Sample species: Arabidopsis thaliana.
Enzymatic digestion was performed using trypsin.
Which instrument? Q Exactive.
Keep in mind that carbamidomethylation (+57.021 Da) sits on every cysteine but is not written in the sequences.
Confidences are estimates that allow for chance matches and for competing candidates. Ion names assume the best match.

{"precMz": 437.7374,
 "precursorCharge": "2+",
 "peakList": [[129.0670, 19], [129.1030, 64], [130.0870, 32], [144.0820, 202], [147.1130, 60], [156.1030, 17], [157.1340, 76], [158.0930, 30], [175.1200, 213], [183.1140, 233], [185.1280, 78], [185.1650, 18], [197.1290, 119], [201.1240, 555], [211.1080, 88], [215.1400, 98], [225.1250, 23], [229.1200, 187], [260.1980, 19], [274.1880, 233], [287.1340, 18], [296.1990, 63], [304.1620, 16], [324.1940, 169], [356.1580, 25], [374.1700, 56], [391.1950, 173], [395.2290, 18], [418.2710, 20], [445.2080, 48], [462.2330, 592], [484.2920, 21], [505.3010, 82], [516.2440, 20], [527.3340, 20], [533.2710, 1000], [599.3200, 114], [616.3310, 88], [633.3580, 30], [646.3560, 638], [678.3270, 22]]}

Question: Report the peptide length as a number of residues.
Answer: The peptide has 8 residues.

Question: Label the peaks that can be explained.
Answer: 175.1200: y1, 304.1620: y2, 391.1950: y3, 462.2330: y4, 533.2710: y5, 646.3560: y6, 229.1200: b2, 158.0930: y1-NH3, 287.1340: y2-NH3, 374.1700: y3-NH3, 445.2080: y4-NH3, 516.2440: y5-NH3, 211.1080: b2-H2O, 324.1940: b3-H2O, 395.2290: b4-H2O, 201.1240: a2, 157.1340: int. IA-CO, 185.1280: int. IA

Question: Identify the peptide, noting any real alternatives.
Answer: EVIAASER (confident, 99%)

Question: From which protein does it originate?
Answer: Leucine aminopeptidase 1 (LAP1, P30184), residues 426 to 433; the same sequence is also encoded elsewhere (other genes: 7).

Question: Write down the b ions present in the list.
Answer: b2.